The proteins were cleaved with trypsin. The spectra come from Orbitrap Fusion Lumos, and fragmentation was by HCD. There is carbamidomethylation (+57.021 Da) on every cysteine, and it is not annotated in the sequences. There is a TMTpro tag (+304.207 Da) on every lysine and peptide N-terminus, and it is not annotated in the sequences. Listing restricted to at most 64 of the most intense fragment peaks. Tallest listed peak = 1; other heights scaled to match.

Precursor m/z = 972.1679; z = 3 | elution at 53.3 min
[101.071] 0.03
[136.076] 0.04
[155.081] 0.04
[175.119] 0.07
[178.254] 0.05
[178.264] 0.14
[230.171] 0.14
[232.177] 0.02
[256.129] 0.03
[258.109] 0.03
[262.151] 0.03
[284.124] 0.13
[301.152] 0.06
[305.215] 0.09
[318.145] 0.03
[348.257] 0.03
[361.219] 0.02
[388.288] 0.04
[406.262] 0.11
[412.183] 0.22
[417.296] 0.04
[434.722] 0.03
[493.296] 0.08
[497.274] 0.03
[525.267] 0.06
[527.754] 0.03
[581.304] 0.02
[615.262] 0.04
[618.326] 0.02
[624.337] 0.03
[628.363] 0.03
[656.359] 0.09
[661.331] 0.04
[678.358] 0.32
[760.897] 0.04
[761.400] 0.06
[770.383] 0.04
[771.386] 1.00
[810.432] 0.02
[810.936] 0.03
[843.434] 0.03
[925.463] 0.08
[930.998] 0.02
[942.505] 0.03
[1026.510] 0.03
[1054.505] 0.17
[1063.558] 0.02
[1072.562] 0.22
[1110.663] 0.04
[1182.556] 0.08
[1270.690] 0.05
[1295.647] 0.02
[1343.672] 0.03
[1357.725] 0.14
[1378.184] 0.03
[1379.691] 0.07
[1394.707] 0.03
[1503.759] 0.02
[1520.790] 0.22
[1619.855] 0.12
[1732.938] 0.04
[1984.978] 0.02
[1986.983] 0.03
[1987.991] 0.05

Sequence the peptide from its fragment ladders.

Taking the precursor at m/z 972.1679 with its charge of 3+, we get a neutral mass of 2913.482 Da.

The y series is read from the C-terminus and starts from water plus a proton (19.018):
y1 175.119: +156.101 = R
y2 262.151: +87.032 = S
y3 361.219: +99.068 = V
y5 581.304: +220.085 = a gap consistent with G + Y
y6 678.358: +97.054 = P
y7 1110.663: +432.305 = K(+304.21)
y8 1270.690: +160.027 = C(+57.02)
y9 1357.725: +87.035 = S
y10 1520.790: +163.065 = Y
y11 1619.855: +99.065 = V
y12 1732.938: +113.083 = L/I
Last y ion to MH+: 1181.55 = an unread stretch

b series (read from the N-terminus; start 1.007, a proton):
b1 406.262: +405.255 = T with the terminal +304.21
b2 493.296: +87.034 = S
b3 656.359: +163.063 = Y
b4 771.386: +115.027 = D
b6 925.463: +154.077 = a gap consistent with G + P
b7 1054.505: +129.042 = E
b8 1182.556: +128.051 = Q
b9 1295.647: +113.091 = L/I
b10 1394.707: +99.060 = V

That gives TSYD(154.077 Da)EQLVYSCKP(220.085 Da)VSR; these steps do not settle the rest. Mass does not tell L from I, so L stands for either.

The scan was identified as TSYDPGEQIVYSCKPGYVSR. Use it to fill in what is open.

Gap 154.077 -> PG (154.074)
Gap 220.085 -> GY (220.085)
Total: 2913.483 Da calculated, 2913.482 Da from the precursor.

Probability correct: 99%
Assignments: {"771.386": "b4", "678.358": "y6", "1072.562": "y16²⁺", "412.183": "int(PGEQ)", "1520.790": "y10", "1054.505": "b7", "1357.725": "y9", "284.124": "int(PGE)", "1619.855": "y11", "406.262": "b1", "305.215": "tag ion", "656.359": "b3", "925.463": "b6", "493.296": "b2", "1182.556": "b8", "175.119": "y1", "761.400": "y10²⁺ M+1", "525.267": "int(PGEQI)", "1270.690": "y8", "1110.663": "y7", "155.081": "int(PG)", "661.331": "y6-NH3", "136.076": "imm(Y)", "1732.938": "y12", "760.897": "y10²⁺", "628.363": "a3", "262.151": "y2", "1394.707": "b10", "101.071": "imm(Q)", "810.936": "y11²⁺ M+1", "318.145": "int(PGY)", "1026.510": "a7", "624.337": "int(PGEQIV)", "843.434": "int(YSCK)", "258.109": "int(EQ)", "1295.647": "b9", "930.998": "y13²⁺", "361.219": "y3", "1503.759": "y10-NH3", "581.304": "y5", "810.432": "y11²⁺", "1063.558": "y16-H2O²⁺"}